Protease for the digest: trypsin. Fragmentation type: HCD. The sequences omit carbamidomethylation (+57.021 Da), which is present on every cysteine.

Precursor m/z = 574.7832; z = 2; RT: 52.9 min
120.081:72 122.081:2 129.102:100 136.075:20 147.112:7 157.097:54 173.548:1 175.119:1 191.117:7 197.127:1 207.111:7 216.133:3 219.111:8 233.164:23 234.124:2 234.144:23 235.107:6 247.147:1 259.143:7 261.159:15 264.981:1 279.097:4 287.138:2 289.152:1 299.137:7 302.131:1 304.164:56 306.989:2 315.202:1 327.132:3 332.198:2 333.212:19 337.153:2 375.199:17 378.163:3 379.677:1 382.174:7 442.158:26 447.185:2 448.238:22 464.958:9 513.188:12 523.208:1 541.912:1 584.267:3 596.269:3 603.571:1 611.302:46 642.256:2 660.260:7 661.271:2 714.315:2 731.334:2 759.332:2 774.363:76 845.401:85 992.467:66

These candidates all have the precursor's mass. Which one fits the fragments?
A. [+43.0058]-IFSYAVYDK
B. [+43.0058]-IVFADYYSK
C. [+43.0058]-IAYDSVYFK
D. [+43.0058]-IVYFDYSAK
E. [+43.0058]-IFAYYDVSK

Answer E: [+43.0058]-IFAYYDVSK. Count of matched b and y ions: 5 for A, 4 for B, 3 for C, 3 for D and 11 for E.

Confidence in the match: 99%
Explained peaks: 120.081 (Imm-F), 129.102 (a1), 136.075 (Imm-Y), 147.112 (y1), 157.097 (b1), 191.117 (internal-FA-CO), 207.111 (internal-AY-CO), 216.133 (y2-H2O), 219.111 (internal-FA), 234.144 (y2), 235.107 (internal-AY), 279.097 (internal-YD), 299.137 (internal-YY-CO), 302.131 (internal-DVS), 304.164 (b2), 315.202 (y3-H2O), 327.132 (internal-YY), 333.212 (y3), 375.199 (b3), 378.163 (internal-YDV), 382.174 (internal-FAY), 442.158 (internal-YYD), 448.238 (y4), 611.302 (y5), 774.363 (y6), 845.401 (y7), 992.467 (y8)